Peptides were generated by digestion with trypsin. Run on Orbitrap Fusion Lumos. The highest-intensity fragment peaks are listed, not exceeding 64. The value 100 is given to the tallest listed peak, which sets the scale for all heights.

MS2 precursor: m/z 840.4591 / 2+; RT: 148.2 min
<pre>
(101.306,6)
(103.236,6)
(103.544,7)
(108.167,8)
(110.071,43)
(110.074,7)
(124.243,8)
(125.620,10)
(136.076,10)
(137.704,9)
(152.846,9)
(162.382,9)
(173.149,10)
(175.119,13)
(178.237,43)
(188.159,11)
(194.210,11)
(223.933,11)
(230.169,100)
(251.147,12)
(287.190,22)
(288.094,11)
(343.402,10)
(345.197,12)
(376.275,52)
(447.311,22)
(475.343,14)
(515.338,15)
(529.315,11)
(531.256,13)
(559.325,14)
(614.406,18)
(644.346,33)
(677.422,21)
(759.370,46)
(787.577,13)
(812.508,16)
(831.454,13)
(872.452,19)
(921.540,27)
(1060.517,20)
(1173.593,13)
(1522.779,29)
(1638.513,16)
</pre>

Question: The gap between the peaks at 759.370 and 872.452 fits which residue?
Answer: It works out to 113.082, which fits leucine or isoleucine (L/I) (residue mass 113.084).

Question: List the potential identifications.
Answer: [TMT6plex]-GIEDDLMGLMK[TMT6plex], probability 99%

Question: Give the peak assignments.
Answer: 230.169 = tag ion, 287.190 = b1, 376.275 = y1, 529.315 = b3, 644.346 = b4, 677.422 = y4, 759.370 = b5, 831.454 = precursor-H2O²⁺, 872.452 = b6, 921.540 = y6, 1060.517 = b8, 1173.593 = b9

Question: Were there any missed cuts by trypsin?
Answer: No, none.